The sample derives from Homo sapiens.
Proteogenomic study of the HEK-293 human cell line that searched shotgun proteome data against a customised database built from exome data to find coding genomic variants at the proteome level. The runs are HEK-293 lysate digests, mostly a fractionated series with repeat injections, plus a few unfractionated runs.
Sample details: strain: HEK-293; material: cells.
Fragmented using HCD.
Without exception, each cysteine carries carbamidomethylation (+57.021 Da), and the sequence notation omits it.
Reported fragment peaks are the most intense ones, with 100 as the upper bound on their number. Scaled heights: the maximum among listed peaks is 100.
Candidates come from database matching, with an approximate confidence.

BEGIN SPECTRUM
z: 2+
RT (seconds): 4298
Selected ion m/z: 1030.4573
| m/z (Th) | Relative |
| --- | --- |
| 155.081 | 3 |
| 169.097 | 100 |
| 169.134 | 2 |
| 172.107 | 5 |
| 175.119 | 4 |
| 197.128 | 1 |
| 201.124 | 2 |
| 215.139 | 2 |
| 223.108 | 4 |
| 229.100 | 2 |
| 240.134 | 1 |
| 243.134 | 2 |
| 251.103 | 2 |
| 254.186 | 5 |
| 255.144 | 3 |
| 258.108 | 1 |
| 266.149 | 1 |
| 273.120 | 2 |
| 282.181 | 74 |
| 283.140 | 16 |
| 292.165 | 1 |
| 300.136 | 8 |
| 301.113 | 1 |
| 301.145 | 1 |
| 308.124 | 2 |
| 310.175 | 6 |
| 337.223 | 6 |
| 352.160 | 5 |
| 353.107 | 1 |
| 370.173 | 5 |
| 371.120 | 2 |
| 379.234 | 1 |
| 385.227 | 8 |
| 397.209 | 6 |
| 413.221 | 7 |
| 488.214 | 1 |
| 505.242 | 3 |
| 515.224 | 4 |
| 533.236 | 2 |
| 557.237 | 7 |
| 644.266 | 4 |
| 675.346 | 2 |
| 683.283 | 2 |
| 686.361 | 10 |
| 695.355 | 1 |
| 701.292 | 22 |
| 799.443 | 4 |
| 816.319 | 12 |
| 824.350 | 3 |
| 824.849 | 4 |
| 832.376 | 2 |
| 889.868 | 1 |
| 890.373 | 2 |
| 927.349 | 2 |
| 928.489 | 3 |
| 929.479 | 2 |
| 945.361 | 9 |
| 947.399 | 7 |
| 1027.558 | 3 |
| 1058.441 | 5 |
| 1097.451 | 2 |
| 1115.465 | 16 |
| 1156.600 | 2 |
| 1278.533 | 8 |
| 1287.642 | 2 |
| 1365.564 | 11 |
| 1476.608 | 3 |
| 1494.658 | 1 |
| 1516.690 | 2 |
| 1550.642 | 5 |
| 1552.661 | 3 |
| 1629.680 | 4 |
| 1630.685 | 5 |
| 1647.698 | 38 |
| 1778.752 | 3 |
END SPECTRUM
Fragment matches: [(310.175, "y2"), (397.209, "y3"), (557.237, "y4"), (644.266, "y5"), (701.292, "y6"), (816.319, "y7"), (945.361, "y8"), (1058.441, "y9"), (1115.465, "y10"), (1278.533, "y11"), (1365.564, "y12"), (683.283, "y12++"), (1550.642, "y14"), (1647.698, "y15"), (824.350, "y15++"), (1778.752, "y16"), (889.868, "y16++"), (169.097, "b2"), (282.181, "b3"), (413.221, "b4"), (695.355, "b7"), (292.165, "y2-H2O"), (927.349, "y8-H2O"), (1097.451, "y10-H2O"), (1476.608, "y13-NH3"), (1629.680, "y15-H2O"), (1630.685, "y15-NH3"), (254.186, "a3"), (385.227, "a4"), (155.081, "PG internal"), (215.139, "LE-CO internal"), (223.108, "SY-CO internal"), (229.100, "MP internal"), (243.134, "LE internal"), (251.103, "SY internal"), (273.120, "GQS internal"), (283.140, "PGQ internal"), (308.124, "SYG internal"), (370.173, "PGQS internal"), (533.236, "PGQSY internal"), (824.849, "y15++ M+1"), (890.373, "y16++ M+1")]
Proposed sequence: PAIMPGQSYGLEDGSCSYK (confidence 0.98)
Monoisotopic mass: 2058.9027 Da
Intensity explained: 81%
Backbone bonds with an ion: 15 of 18
From protein: Heterogeneous nuclear ribonucleoprotein L (HNRNPL, P14866)
Precursor neutral mass: 2058.900 Da
Order taken from the database: P1-A2, G6-Q7, Y18-K19